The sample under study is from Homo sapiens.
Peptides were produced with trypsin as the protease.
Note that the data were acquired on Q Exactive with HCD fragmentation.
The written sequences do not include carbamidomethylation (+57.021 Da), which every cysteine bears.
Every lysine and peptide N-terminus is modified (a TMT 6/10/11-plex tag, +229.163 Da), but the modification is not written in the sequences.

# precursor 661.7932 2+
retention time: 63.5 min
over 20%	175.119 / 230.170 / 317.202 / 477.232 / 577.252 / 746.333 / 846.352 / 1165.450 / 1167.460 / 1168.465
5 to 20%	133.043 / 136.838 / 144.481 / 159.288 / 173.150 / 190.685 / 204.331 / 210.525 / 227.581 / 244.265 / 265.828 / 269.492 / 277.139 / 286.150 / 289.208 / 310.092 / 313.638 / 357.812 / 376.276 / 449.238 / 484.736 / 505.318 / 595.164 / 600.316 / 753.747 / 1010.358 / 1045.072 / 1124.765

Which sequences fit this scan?
SCPGDCNQR
Probability: 0.95
Other candidates: none found

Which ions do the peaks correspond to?
577.252: y4; 230.170: cleaved tag; 746.333: b5; 846.352: y7; 477.232: b2; 175.119: y1; 317.202: b1; 449.238: a2; 289.208: a1; 286.150: y2-NH3; 133.043: imm C(cam)

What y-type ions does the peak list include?
y1, y4 and y7.

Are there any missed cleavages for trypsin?
Count: 0.

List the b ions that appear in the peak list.
b1, b2 and b5.

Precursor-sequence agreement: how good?
The m/z calculates to 661.7926, so the error is +0.9 ppm.